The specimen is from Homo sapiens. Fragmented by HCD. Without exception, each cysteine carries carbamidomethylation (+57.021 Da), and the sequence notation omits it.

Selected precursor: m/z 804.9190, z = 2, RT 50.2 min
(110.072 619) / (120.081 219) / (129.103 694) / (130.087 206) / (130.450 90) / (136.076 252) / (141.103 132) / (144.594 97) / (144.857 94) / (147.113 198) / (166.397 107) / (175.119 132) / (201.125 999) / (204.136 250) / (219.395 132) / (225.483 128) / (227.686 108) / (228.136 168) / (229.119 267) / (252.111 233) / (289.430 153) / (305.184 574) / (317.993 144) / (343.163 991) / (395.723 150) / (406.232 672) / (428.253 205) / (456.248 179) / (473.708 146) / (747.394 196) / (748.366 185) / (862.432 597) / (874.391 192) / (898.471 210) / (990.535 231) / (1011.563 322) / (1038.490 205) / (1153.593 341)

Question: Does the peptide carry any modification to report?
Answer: Modifications to report: none.

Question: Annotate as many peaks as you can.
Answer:
mz,ion
147.113,y1 +K
204.136,y2 +G
305.184,y3 +T
406.232,y4 +T
990.535,y9
1153.593,y10 +Y
229.119,b2 +DI
343.163,b3 +N
456.248,b4 +L
862.432,b7 +YKD
129.103,y1-18
130.087,y1-17
201.125,a2
428.253,a4
228.136,int. IN
136.076,Y immonium

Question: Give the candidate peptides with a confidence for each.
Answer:
- DINLYKDNNITTGK | near certain, 99%

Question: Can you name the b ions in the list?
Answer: b2, b3, b4 and b7.

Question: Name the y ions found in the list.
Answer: y1, y2, y3, y4, y9 and y10.